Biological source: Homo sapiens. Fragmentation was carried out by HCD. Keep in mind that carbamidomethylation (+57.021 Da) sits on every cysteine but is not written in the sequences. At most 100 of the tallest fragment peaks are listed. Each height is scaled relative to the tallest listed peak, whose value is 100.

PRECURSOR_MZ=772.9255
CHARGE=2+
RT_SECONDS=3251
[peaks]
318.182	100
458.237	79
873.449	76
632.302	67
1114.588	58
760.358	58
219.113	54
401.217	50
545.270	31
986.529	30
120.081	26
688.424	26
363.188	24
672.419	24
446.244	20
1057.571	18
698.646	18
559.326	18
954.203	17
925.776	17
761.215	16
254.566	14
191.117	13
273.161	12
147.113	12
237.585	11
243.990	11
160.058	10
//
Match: FAVIGALLQSSGPER
Confidence: almost certain, 99%
Modified residues: none
Intensity explained: 77%
Cleavages seen: 11 of 14
Source protein: Large ribosomal subunit protein mL44 (MRPL44, Q9H9J2)
Order not shown by the fragments: F1-A2, P13-R15
Identified fragments:
b3	318.182
y4	458.237
y8	873.449
y6	632.302
y11	1114.588
y7	760.358
b2	219.113
y3	401.217
y5	545.270
y9	986.529
immonium F	120.081
b7	672.419
y10	1057.571
b6	559.326
a2	191.117